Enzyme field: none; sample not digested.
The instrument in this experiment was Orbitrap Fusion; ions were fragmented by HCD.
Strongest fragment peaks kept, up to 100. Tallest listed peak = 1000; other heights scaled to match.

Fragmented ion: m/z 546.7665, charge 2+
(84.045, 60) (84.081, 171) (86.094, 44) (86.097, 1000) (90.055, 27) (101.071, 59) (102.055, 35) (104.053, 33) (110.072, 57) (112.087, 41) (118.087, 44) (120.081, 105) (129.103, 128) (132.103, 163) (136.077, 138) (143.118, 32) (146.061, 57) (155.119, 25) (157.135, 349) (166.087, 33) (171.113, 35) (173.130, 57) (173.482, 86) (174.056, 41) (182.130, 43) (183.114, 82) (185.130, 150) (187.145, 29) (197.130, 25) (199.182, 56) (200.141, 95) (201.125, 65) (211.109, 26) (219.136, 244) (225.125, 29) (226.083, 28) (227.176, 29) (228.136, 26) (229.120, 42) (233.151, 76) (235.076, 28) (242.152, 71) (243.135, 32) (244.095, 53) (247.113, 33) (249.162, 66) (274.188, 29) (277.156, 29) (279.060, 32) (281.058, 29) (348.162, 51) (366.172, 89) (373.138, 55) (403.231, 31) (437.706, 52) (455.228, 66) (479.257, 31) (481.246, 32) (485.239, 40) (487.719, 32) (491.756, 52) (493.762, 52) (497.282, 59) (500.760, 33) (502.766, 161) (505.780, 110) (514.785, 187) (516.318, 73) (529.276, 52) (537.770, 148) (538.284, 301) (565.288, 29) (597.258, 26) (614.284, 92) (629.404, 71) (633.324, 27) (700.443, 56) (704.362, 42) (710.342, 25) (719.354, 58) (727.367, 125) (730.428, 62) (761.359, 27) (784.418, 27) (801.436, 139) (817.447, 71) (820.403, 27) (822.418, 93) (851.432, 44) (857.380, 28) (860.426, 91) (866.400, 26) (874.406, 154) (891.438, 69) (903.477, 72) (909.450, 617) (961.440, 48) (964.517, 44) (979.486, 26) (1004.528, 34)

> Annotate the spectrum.
y1: 132.103
y2: 219.136
y3: 366.172
y4: 479.257
b2: 242.152
b4: 485.239
b5: 614.284
b6: 727.367
b7: 874.406
b8: 961.440
y2-H2O: 201.125
y3-H2O: 348.162
b2-NH3: 225.125
b5-NH3: 597.258
b6-NH3: 710.342
b7-NH3: 857.380
prec-H2O 2+: 537.770
NEE internal: 373.138
imm. E-H2O: 84.045
imm. L/I: 86.097
imm. Q: 101.071
imm. E: 102.055
imm. M: 104.053

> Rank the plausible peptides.
#1 IQNEEIM(+15.99)SL 99%

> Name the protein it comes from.
Neuroligin-4, X-linked (NLGN4X, Q8N0W4), residues 724 to 732 (not unique: other genes encoding it, 1).